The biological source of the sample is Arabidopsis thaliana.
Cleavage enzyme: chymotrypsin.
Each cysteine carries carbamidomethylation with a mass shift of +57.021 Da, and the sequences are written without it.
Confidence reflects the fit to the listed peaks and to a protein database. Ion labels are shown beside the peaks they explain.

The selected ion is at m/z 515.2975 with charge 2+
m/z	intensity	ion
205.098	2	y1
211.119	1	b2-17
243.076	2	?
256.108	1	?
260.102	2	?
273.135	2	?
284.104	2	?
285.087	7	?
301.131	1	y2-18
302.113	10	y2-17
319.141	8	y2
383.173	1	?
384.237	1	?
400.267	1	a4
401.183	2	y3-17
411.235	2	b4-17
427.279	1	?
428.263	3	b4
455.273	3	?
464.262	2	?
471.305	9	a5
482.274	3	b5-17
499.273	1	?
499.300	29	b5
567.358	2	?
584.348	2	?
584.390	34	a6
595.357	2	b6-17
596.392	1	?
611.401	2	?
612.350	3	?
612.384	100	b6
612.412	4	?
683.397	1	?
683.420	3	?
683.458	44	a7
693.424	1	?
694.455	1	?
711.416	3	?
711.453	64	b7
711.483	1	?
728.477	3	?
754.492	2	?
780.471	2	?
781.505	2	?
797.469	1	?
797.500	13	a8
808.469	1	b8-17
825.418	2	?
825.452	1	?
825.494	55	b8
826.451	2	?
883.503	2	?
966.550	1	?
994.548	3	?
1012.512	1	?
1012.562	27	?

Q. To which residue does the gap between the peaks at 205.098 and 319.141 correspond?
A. The gap equals 114.043 and corresponds to asparagine (N), which has a residue mass of 114.043.

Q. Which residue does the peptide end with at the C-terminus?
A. Tryptophan, i.e. W.

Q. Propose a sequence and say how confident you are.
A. ARVTALVNW
P(correct): 99%

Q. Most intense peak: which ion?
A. The ion observed at m/z 612.384 is b6. It represents the first 6 residues (ARVTAL), charge 1+.

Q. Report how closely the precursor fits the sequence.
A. The calculated m/z comes out at 515.2956, for an error of +3.6 ppm.

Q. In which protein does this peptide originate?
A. Chymotrypsinogen A (P00766, Bos taurus), residues 229 to 237.

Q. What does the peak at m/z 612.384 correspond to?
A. The signal at m/z 612.384 corresponds to b6, namely the first 6 residues (ARVTAL), charge 1+.